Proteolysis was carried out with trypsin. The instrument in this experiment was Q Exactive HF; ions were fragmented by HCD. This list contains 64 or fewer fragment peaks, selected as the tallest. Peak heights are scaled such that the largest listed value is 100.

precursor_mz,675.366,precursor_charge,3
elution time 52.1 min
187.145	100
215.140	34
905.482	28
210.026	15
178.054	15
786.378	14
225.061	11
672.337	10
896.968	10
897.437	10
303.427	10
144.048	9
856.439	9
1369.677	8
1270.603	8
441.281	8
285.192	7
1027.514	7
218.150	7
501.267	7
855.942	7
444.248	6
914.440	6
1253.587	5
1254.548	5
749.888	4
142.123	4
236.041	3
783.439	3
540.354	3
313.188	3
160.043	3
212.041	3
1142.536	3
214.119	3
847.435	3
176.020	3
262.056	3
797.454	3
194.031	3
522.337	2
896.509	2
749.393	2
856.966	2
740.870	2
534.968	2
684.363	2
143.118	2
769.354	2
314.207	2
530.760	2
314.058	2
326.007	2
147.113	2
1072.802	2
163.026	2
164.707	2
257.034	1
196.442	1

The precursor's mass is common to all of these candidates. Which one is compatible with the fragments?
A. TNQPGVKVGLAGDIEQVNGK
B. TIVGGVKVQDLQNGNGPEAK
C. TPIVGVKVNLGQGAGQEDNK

Answer: B (TIVGGVKVQDLQNGNGPEAK). The counts of b and y ions that match are 1 for A, 16 for B and 2 for C.

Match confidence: almost certain
Fragment assignments: y1 at 147.113; a2 at 187.145; int VGG at 214.119; b2 at 215.140; y2 at 218.150; int GVK at 285.192; int VGGV at 313.188; b3 at 314.207; y4 at 444.248; y5 at 501.267; y7 at 672.337; y14-NH3 2+ at 740.870; y14 2+ at 749.393; y14 2+ isotope at 749.888; y8-NH3 at 769.354; y8 at 786.378; y17-NH3 2+ at 847.435; y17 2+ at 855.942; y17 2+ isotope at 856.439; y18-NH3 2+ at 896.968; y18 2+ at 905.482; y9 at 914.440; y10 at 1027.514; y11 at 1142.536; y12-NH3 at 1253.587; y12 at 1270.603; y13 at 1369.677